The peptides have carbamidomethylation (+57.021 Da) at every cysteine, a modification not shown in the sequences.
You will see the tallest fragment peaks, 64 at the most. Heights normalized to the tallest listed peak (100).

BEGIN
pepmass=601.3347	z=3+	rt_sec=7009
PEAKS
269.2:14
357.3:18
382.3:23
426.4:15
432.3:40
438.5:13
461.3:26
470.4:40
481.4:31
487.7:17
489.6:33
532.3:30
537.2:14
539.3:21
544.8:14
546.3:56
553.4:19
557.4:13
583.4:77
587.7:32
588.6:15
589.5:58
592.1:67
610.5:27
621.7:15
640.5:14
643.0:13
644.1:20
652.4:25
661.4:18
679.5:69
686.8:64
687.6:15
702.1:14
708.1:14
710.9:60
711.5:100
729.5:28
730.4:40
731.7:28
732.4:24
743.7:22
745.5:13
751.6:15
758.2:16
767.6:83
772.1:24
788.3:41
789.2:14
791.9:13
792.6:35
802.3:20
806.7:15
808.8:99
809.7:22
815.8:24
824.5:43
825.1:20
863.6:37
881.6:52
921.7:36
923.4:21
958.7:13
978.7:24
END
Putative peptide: K(+8.01)AQEDVLEGLTEVLNK(+8.01), 0.99
Mods: a heavy SILAC label on K1 and a heavy SILAC label on K16
Precursor mass error: +1.0 ppm
Backbone bonds with an ion: 9 of 15
Species: Staphylococcus aureus
Measured neutral mass: 1800.982 Da
Peak annotations: [(269.2, "y2"), (382.3, "y3"), (481.4, "y4"), (610.5, "y5"), (711.5, "y6"), (881.6, "y8"), (679.5, "b6"), (792.6, "b7"), (921.7, "b8"), (461.3, "b8++"), (978.7, "b9"), (546.3, "b10++"), (710.9, "b13++"), (767.6, "b14++"), (806.7, "y7-H2O"), (702.1, "b13-H2O++"), (661.4, "b12++ or b6-H2O"), (824.5, "y7 or b15++")]

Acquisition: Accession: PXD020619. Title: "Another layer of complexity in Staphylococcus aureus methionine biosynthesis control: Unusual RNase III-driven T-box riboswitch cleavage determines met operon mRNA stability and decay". The material is from Staphylococcus aureus subsp. aureus str. Newman. The protease here was trypsin. Which fragmentation method? CID. Fragment m/z values are accurate only to about 0.5.